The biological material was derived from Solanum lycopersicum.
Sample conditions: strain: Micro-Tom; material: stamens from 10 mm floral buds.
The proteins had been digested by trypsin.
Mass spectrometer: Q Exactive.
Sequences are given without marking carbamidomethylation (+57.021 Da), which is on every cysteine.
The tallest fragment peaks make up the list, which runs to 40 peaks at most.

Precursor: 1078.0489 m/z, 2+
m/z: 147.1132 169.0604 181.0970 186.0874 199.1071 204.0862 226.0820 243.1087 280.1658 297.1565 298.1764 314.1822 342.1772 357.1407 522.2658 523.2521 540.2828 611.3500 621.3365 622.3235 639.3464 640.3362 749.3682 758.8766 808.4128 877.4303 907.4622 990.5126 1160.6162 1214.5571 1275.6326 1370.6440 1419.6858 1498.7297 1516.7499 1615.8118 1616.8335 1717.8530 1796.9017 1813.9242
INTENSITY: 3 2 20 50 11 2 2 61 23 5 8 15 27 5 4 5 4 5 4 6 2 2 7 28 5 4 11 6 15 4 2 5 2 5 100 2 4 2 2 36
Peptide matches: {"NAGVPTVPGSDGLLQSTEEGVK": 0.99}
PTMs: none; From protein: biotin carboxylase (A0A3Q7ES85); Protein positions: 848-869; Taxon: Solanum lycopersicum
Matched peaks:
147.1132,y1
169.0604,b2-NH3
181.0970,internal PT-H2O
186.0874,b2
199.1071,internal PT
226.0820,b3-NH3
243.1087,b3
280.1658,internal VPT-H2O
298.1764,internal VPT
314.1822,a4
342.1772,b4
357.1407,internal PGSD
522.2658,b6-H2O
523.2521,b6-NH3
540.2828,b6
611.3500,a7
621.3365,b7-H2O
622.3235,b7-NH3
639.3464,b7
749.3682,y7
758.8766,y15 2+
808.4128,y16 2+
877.4303,y8
907.4622,y18 2+
990.5126,y9
1160.6162,y11
1275.6326,y12
1419.6858,y14
1498.7297,y15-H2O
1516.7499,y15
1615.8118,y16
1796.9017,y18-NH3
1813.9242,y18